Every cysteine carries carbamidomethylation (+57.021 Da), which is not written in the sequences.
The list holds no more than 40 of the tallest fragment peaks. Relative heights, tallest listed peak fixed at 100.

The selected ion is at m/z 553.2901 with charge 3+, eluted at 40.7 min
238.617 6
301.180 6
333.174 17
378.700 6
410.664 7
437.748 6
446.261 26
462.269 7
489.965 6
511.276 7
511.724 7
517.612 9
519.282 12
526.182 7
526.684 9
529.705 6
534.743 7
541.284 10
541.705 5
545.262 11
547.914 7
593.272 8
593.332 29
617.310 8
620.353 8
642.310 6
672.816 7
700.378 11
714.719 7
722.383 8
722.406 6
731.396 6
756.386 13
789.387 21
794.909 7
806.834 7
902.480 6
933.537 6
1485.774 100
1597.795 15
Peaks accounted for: 333.174 is y(3)+ +ADK, 446.261 is y(4)+ +L, 593.332 is y(5)+ +F, 756.386 is y(6)+ +Y, 378.700 is y(6)++, 1485.774 is y(12)+, 545.262 is b(5)+, 642.310 is b(6)+ +P, 789.387 is b(7)+ +F, 902.480 is b(8)+ +L
Top candidate: ATSERPFLYFLADK
Conf.: 99%
Lower-ranked matches: -
Modified residues: none
Elemental formula: C78H116N18O22
Error: -1.6 ppm
Intensity explained: 51%
Bond coverage: 8 of 13
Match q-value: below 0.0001
Protein: histidine kinase (CCNA_02842, A0A0H3CAU7)
Species: Caulobacter vibrioides
Residues the ladder does not order: A1-T2, S3-R5, A12-K14

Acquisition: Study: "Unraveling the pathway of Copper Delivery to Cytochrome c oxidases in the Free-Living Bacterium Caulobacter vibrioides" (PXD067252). Organism of origin: Caulobacter vibrioides NA1000. The sample: strain: NA1000; material: whole cells. Peptides were produced with trypsin as the protease. Instrument used: timsTOF Pro.